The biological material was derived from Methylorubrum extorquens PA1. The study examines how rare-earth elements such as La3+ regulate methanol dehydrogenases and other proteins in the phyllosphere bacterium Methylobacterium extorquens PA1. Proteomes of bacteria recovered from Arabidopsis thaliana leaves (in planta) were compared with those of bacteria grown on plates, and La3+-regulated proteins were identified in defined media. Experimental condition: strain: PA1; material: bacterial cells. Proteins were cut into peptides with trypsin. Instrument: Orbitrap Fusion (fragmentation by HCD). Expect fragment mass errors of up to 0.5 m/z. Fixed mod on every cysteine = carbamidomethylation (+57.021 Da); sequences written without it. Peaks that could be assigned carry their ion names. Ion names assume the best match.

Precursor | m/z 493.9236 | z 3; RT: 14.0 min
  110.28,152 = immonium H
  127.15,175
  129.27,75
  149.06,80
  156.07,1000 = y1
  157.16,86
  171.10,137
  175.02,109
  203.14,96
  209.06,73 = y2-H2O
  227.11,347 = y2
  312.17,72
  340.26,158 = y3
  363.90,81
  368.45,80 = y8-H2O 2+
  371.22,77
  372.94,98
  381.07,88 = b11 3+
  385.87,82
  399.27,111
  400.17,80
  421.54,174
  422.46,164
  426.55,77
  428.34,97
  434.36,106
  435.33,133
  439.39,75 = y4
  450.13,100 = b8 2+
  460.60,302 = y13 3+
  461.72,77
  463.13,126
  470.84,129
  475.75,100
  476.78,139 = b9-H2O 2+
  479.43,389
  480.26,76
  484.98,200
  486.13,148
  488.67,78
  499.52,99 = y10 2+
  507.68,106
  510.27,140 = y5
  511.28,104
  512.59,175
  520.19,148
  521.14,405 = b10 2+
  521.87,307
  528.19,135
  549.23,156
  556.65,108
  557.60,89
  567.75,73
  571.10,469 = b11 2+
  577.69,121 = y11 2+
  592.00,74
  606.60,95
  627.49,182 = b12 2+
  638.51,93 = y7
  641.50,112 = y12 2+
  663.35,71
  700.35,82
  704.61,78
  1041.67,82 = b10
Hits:
#1 TPKRDEDGAAVIAH (secure)
PTMs: none
Molecular formula: C62H102N20O22
Error: +0.8 ppm
Backbone bonds with an ion: 11 of 13
Observed mass: 1478.749 Da
Order not fixed by the main ion series: D5-D7